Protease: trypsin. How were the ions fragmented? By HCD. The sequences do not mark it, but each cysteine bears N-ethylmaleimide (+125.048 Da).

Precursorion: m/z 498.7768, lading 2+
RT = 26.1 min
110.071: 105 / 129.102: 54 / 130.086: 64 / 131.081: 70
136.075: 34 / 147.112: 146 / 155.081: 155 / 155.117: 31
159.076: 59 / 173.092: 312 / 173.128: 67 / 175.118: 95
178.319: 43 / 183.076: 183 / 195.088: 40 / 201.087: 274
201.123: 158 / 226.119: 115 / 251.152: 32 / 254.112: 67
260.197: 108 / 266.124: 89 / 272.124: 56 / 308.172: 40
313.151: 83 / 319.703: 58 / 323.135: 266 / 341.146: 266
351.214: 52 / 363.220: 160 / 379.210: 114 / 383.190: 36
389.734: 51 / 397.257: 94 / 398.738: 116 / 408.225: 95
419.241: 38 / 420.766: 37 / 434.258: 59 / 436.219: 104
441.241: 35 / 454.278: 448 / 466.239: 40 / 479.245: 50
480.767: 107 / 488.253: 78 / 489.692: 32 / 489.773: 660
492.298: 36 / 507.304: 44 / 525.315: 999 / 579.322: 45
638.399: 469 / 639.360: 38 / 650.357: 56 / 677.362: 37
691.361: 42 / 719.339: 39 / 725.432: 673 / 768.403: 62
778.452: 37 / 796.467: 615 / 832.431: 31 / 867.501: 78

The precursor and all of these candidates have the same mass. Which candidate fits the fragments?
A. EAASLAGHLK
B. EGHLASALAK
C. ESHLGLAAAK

Answer: A
The counts of b and y ions that match are 15 for A, 3 for B and 3 for C.

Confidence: high
Annotation:
- 525.32: y5+
- 725.43: y7+
- 489.77: parent-H2O++
- 796.47: y8+
- 638.40: y6+
- 454.28: y4+
- 173.09: a2+
- 201.09: b2+
- 341.15: b4-H2O+
- 183.08: b2-H2O+
- 363.22: y7++
- 201.12: internal-SL
- 147.11: y1+
- 398.74: y8++
- 379.21: internal-LAGH
- 260.20: y2+
- 110.07: imm(H)
- 397.26: y3+
- 266.12: internal-AGH
- 867.50: y9+
- 131.08: internal-AS-CO
- 254.11: b3-H2O+
- 173.13: internal-SL-CO
- 130.09: y1-NH3+
- 159.08: internal-AS
- 434.26: y9++
- 319.70: y6++
- 272.12: b3+
- 129.10: y1-H2O+
- 389.73: y8-H2O++
- 195.09: internal-GH
- 308.17: internal-GHL
- 778.45: y8-H2O+
- 251.15: internal-HL
- 832.43: b9-H2O+